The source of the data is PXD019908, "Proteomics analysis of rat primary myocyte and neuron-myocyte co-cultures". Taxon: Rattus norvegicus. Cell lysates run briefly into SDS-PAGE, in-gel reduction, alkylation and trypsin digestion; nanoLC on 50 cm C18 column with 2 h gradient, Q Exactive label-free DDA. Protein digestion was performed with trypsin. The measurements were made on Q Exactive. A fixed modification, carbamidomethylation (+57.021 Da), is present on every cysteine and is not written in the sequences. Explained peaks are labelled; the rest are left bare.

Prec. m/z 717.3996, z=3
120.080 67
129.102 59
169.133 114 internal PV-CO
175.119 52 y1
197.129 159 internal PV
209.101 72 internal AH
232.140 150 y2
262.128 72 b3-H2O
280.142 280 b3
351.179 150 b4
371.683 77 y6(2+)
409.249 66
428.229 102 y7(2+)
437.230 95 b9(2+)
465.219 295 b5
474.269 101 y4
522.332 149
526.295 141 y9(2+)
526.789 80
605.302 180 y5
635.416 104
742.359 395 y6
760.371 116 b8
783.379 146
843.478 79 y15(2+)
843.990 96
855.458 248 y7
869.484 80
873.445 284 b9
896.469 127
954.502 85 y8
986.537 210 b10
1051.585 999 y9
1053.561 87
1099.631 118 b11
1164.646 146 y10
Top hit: AAHANPPTLLLPVIHMLEGR
ID confidence: 0.99
Next best: none
Mods: none
Molecular formula: C97H160N28O25S
Calculated monoisotopic mass: 2149.1830 Da
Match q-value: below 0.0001
Protein: Mannosyl-oligosaccharide glucosidase (Mogs, O88941)
Measured neutral mass: 2149.177 Da